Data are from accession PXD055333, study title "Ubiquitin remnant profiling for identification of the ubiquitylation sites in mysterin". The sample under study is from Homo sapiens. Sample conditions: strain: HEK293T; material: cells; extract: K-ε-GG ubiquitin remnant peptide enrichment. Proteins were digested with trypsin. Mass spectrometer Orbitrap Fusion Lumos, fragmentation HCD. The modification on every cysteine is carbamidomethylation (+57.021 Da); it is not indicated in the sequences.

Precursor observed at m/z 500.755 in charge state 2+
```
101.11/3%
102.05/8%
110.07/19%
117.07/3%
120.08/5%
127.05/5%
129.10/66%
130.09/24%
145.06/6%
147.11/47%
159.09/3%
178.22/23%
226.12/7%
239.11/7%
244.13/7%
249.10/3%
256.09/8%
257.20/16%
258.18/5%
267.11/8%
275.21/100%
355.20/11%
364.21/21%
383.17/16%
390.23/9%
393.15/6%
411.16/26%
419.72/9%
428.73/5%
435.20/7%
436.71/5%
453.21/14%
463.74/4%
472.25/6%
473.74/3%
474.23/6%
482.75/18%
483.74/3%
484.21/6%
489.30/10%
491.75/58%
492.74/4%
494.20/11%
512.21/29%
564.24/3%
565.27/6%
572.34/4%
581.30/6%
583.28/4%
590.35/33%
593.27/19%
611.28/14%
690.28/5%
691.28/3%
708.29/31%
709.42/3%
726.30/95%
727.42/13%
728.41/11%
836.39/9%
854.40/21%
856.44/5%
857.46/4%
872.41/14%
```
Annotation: 101.11 (imm(K)), 102.05 (imm(E)), 110.07 (imm(H)), 117.07 (a2), 127.05 (b2-H2O), 129.10 (y1-H2O), 130.09 (y1-NH3), 145.06 (b2), 147.11 (y1), 239.11 (internal-HT), 244.13 (internal-DK), 249.10 (internal-EH-H2O), 256.09 (b3-H2O), 257.20 (y2-H2O), 258.18 (y2-NH3), 267.11 (internal-EH), 275.21 (y2), 355.20 (y6-H2O 2+), 364.21 (y6 2+), 383.17 (a4), 390.23 (y3), 393.15 (b4-H2O), 411.16 (b4), 419.72 (y7-H2O 2+), 428.73 (y7 2+), 453.21 (internal-HTVD), 472.25 (y8 2+), 484.21 (a5), 489.30 (y4), 491.75 (precursor-H2O 2+), 494.20 (b5-H2O), 512.21 (b5), 572.34 (y5-H2O), 583.28 (a6), 590.35 (y5), 593.27 (b6-H2O), 611.28 (b6), 708.29 (b7-H2O), 726.30 (b7), 727.42 (y6), 836.39 (b8-H2O), 854.40 (b8)
Top hit: GSEHTVDKK, 0.99
Modified residues: none
Chemical formula: C41H69N13O16
Backbone bonds with an ion: 8 of 8
Protein's organism: Homo sapiens
Termini: one end was not made by the enzyme
Residues the ladder does not order: none